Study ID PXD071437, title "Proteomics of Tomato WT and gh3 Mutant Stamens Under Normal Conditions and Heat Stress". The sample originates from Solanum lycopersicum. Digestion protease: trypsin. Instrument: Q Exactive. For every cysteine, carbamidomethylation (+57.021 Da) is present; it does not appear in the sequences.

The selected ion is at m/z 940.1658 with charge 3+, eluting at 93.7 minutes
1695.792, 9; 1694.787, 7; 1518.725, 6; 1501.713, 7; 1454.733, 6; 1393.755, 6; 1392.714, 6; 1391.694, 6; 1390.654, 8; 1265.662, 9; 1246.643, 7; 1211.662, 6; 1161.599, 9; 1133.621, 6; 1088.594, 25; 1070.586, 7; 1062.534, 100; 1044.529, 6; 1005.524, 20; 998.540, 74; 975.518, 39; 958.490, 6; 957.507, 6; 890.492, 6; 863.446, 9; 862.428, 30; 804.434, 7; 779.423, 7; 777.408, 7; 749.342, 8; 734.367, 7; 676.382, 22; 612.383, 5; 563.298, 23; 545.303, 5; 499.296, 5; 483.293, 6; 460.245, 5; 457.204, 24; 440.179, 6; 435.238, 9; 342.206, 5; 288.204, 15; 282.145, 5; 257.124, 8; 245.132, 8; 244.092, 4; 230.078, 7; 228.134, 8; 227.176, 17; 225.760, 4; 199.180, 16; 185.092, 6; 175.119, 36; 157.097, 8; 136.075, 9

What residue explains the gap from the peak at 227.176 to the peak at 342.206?
Peak-to-peak difference 115.030; matches aspartate (D), residue mass 115.027.

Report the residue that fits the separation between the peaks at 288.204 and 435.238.
The spacing comes out at 147.034. That corresponds to methionine (M) with oxidation, residue mass 147.035.

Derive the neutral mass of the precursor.
2817.476 Da, which is the difference m/z − 1.00728 multiplied by 3.

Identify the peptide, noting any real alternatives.
- LLDTYQQILIVGADNVGSNQLQM[+15.9949]IR (99%)

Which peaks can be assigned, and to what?
136.075 is Imm-Y, 157.097 is VG internal, 175.119 is y1, 199.180 is a2, 227.176 is b2, 228.134 is VGA internal, 230.078 is DN internal, 244.092 is GAD internal, 257.124 is QQ internal, 288.204 is y2, 342.206 is b3, 435.238 is y3, 483.293 is QQIL internal, 499.296 is y4-CH4SO, 563.298 is y4, 612.383 is y5-CH4SO, 676.382 is y5, 734.367 is b6, 804.434 is y6, 862.428 is b7, 957.507 is b8-H2O, 958.490 is b8-NH3, 975.518 is b8, 998.540 is y9-CH4SO, 1005.524 is y8, 1044.529 is y9-H2O, 1062.534 is y9, 1070.586 is b9-H2O, 1088.594 is b9, 1161.599 is y10, 1390.654 is y12, 1454.733 is y14-CH4SO, 1501.713 is y14-NH3, 1518.725 is y14

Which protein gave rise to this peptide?
60S acidic ribosomal protein P0 (LOC101258269, A0A3Q7H439), residues 21 to 45.

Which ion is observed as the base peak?
m/z 1062.534: y9, the last 9 residues (GSNQLQMIR), charge 1+.